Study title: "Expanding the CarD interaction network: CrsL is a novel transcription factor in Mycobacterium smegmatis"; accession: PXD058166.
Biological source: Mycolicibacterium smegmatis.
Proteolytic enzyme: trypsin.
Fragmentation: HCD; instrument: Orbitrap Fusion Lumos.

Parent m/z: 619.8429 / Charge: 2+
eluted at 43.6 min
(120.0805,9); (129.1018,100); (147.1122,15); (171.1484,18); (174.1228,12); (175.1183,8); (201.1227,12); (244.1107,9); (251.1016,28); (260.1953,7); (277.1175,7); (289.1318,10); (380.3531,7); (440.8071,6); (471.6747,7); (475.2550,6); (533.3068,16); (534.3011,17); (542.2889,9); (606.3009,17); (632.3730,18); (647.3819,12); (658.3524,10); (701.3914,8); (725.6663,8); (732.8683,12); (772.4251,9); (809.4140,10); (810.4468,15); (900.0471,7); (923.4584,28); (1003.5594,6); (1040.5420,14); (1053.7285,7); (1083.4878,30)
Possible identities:
  VVTEYLPYVR 99%
PTMs: none
Formula: C59H91N13O16
Calculated monoisotopic mass: 1237.6707 Da
Explained intensity: 16%
Neutral mass: 1237.671 Da
Order not shown by the fragments: T3-E4, P7-V9
Ion assignments: a2 171.1484, y1 175.1183, y4 534.3011, y5 647.3819, y6 810.4468, y8 1040.5420